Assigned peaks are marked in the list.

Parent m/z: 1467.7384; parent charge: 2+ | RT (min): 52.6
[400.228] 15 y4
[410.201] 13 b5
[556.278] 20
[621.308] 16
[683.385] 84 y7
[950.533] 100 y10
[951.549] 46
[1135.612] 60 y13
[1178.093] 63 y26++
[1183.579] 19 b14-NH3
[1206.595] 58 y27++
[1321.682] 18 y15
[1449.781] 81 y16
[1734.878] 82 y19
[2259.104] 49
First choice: GPTGPIGPP(+15.99)GPAGQP(+15.99)GDKGEGGAPGLP(+15.99)GIAGPR [very low, 35%]
Neutral mass: 2933.462 Da

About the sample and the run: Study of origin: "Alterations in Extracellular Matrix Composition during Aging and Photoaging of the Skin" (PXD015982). organism=Homo sapiens. Experimental condition: material: skin, inner arm (sun-protected); extract: insoluble ECM fraction (CNBr digest). Protein digestion was performed with trypsin. Spectra from LTQ Orbitrap Velos.